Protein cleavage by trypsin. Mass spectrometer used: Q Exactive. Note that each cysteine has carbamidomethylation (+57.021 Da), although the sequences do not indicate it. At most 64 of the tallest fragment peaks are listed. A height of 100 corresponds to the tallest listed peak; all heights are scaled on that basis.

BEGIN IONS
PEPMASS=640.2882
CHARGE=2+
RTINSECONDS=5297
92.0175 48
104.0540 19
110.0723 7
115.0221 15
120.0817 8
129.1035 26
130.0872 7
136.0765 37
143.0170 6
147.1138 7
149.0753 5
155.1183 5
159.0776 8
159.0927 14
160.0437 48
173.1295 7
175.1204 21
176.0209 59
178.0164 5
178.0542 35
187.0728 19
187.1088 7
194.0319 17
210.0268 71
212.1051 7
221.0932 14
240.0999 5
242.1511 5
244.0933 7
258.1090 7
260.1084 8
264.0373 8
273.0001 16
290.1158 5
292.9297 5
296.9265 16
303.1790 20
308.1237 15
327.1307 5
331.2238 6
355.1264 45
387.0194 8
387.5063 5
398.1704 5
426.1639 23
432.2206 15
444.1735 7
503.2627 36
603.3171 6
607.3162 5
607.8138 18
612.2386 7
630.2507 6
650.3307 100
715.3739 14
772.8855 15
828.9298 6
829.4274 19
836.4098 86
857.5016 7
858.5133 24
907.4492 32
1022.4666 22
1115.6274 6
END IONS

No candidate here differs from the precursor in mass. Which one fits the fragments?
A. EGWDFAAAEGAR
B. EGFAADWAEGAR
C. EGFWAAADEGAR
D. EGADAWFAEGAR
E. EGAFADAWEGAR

Chosen: D (EGADAWFAEGAR).

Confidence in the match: confident
Assignments: 175.1204 (y1) | 303.1790 (y3) | 432.2206 (y4) | 503.2627 (y5) | 650.3307 (y6) | 836.4098 (y7) | 907.4492 (y8) | 1022.4666 (y9) | 187.0728 (b2) | 258.1090 (b3) | 444.1735 (b5) | 630.2507 (b6) | 240.0999 (b3-H2O) | 355.1264 (b4-H2O) | 426.1639 (b5-H2O) | 612.2386 (b6-H2O) | 159.0776 (a2) | 244.0933 (internal GAD) | 120.0817 (F immonium) | 159.0927 (W immonium)